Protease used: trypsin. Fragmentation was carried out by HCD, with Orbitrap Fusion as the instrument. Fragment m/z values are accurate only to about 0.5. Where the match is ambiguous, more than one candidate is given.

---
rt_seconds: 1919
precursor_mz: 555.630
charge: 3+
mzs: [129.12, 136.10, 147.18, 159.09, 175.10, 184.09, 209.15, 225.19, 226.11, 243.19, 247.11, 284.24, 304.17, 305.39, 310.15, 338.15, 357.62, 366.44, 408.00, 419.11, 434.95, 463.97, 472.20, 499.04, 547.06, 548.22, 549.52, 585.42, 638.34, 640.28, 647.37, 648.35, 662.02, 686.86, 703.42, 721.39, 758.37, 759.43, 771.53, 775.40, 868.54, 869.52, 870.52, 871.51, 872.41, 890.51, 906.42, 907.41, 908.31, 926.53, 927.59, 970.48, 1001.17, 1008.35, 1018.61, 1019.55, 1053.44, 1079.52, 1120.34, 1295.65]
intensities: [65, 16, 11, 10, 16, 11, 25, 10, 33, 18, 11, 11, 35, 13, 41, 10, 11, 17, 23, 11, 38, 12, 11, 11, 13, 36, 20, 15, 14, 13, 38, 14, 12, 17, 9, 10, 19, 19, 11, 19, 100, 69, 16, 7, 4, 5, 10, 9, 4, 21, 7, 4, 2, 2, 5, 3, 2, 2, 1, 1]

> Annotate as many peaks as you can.
y1 = 175.10 | b2-NH3 = 225.19 | y2 = 304.17 | y3 = 419.11 | y4 = 548.22 | y5 = 647.37 | y11-H2O^2 = 703.42 | y6-NH3 = 758.37 | b6 = 759.43 | y6 = 775.40 | b7 = 890.51 | y7 = 906.42 | b8 = 1018.61 | b8 iso1 = 1019.55 | y8 = 1053.44 | y10 = 1295.65

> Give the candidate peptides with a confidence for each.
{"KLKEIFMQVEDER": "99%"}

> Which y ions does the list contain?
y1, y2, y3, y4, y5, y6, y7, y8 and y10.